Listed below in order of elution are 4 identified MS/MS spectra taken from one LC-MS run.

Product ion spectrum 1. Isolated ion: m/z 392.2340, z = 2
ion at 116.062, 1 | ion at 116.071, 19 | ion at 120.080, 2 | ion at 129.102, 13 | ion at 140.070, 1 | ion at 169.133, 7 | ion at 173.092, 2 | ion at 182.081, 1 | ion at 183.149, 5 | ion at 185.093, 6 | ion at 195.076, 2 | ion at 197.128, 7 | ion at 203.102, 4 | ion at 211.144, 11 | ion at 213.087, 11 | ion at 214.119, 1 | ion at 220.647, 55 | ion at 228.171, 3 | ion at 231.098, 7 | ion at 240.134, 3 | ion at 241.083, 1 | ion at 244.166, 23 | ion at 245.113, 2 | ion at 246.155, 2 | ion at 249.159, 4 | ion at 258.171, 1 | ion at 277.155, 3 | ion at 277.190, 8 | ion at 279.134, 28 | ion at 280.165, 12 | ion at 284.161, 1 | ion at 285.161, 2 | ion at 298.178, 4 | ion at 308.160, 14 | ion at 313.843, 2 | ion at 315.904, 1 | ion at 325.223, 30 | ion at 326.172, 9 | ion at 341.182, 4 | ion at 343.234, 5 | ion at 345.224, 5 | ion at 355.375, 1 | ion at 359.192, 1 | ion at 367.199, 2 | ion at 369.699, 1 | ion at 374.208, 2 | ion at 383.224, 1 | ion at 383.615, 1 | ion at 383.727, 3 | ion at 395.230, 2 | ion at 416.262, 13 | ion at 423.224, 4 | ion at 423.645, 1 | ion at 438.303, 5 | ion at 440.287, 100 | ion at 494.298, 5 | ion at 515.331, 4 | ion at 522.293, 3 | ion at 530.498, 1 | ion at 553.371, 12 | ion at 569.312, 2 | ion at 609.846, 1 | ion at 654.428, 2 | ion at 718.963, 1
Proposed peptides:
1) ETLPVKP | 0.99
Mods: none
Assigned peaks:
116.071  y1
244.166  y2
343.234  y3
440.287  y4
220.647  y4++
553.371  y5
277.190  y5++
231.098  b2
325.223  y3-H2O
213.087  b2-H2O
326.172  b3-H2O
423.224  b4-H2O
522.293  b5-H2O
203.102  a2
169.133  int. PV-CO
183.149  int. LP-CO
197.128  int. PV
211.144  int. LP
228.171  int. VK

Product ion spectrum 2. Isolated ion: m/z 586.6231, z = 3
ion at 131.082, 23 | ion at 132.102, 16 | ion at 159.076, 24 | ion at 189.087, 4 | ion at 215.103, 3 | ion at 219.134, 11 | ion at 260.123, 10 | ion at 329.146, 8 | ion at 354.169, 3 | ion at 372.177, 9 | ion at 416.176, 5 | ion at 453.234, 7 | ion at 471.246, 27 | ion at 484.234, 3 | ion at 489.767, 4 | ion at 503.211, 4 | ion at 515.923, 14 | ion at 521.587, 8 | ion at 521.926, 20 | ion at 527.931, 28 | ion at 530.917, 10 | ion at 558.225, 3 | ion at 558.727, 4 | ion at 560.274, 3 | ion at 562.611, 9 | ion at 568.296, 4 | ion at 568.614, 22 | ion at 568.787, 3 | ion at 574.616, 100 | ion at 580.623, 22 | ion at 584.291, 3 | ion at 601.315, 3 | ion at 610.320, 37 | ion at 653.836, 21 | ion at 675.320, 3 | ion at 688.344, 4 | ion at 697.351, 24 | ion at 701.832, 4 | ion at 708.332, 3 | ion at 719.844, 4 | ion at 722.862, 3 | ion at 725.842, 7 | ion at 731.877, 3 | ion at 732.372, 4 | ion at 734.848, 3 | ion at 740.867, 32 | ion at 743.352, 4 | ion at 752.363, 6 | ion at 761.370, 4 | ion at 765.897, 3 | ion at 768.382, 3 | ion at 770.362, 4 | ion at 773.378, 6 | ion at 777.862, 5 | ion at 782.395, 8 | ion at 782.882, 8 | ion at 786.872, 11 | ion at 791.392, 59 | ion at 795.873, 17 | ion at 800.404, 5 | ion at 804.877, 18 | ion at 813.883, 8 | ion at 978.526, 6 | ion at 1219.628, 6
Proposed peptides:
1) SATSSSPGSPLHSLETSL | 0.90
Mods: none
Assigned peaks:
132.102  y1
219.134  y2
800.404  y16++
159.076  b2
260.123  b3
719.844  b15++
770.362  b16++
813.883  b17++
768.382  y7-H2O
978.526  y9-H2O
489.767  y9-H2O++
1219.628  y12-H2O
610.320  y12-H2O++
653.836  y13-H2O++
697.351  y14-H2O++
740.867  y15-H2O++
791.392  y16-H2O++
329.146  b4-H2O
416.176  b5-H2O
503.211  b6-H2O
804.877  b17-H2O++
131.082  a2
580.623  p-H2O+++
189.087  int. TS

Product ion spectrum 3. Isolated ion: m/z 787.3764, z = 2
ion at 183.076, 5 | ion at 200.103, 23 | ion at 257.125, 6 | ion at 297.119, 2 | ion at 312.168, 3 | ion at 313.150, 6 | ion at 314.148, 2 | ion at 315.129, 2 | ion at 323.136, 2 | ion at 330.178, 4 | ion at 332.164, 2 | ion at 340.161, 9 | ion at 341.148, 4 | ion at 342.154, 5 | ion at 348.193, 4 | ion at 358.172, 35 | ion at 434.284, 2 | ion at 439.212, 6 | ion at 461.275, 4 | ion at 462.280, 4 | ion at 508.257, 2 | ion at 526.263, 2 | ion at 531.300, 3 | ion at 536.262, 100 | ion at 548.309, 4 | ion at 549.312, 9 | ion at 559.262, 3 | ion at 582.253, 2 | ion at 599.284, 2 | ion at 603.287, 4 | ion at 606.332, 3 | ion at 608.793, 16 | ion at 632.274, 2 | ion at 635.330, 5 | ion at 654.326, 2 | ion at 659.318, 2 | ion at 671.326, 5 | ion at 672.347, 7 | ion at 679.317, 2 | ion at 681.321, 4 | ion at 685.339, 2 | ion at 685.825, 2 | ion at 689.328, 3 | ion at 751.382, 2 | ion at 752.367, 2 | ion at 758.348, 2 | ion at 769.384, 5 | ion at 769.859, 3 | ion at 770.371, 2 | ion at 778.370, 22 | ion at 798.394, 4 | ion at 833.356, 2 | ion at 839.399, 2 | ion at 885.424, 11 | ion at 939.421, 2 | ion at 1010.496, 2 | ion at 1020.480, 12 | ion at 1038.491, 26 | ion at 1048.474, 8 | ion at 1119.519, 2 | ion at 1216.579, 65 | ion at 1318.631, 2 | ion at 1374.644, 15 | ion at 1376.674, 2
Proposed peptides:
1) AQGTPAYSYVPPHW | 0.99
Mods: none
Assigned peaks:
342.154  y2
439.212  y3
536.262  y4
635.330  y5
798.394  y6
885.424  y7
1119.519  y9
1216.579  y10
608.793  y10++
659.318  y11++
1374.644  y12
200.103  b2
257.125  b3
358.172  b4
526.263  b6
689.328  b7
939.421  b9
1038.491  b10
685.339  b13++
183.076  b2-NH3
340.161  b4-H2O
341.148  b4-NH3
508.257  b6-H2O
758.348  b8-H2O
1020.480  b10-H2O
330.178  a4
1010.496  a10
778.370  p-H2O++
582.253  int. PAYSY
681.321  int. PAYSYV

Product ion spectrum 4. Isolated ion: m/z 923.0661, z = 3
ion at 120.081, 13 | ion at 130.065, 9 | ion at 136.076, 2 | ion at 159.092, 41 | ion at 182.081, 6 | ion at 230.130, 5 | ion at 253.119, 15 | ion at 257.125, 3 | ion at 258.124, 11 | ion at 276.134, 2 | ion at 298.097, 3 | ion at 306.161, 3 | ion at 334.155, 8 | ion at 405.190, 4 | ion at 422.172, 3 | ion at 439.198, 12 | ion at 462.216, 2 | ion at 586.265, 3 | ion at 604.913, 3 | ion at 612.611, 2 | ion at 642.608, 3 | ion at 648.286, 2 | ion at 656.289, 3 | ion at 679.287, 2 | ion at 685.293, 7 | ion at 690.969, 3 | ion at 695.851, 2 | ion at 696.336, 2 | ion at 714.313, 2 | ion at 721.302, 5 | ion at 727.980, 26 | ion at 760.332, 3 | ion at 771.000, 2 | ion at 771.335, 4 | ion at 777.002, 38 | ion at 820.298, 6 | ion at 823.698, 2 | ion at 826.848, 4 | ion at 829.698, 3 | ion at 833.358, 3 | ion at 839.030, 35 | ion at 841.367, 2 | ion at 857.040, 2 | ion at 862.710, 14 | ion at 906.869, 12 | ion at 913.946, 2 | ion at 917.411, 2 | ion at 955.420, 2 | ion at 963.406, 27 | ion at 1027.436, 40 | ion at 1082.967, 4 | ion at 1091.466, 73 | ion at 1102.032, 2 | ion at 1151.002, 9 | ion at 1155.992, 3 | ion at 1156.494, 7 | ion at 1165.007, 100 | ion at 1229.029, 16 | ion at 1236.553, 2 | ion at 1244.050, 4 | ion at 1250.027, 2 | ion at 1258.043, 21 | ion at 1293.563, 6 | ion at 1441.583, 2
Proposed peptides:
1) HC(+57.02)TSGLGQTC(+57.02)TTHPNC(+57.02)LQQFWAY | 0.99
Mods: carbamidomethylation on C2, carbamidomethylation on C10 and carbamidomethylation on C16
Assigned peaks:
182.081  y1
253.119  y2
439.198  y3
586.265  y4
298.097  b2
656.289  b6
841.367  b8
1441.583  b13
721.302  b13++
826.848  b15++
906.869  b16++
963.406  b17++
1027.436  b18++
1091.466  b19++
1165.007  b20++
1258.043  b21++
1293.563  b22++
1082.967  b19-NH3++
1155.992  b20-H2O++
1156.494  b20-NH3++
230.130  int. WA-CO
257.125  int. QQ
258.124  int. WA
276.134  int. QF
306.161  int. FW-CO
334.155  int. FW
405.190  int. FWA
462.216  int. QFW
120.081  imm. F
136.076  imm. Y
159.092  imm. W

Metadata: Recorded for this sample: run type: standard. Fragment ions were generated by HCD. These are synthetic peptides, not a digest.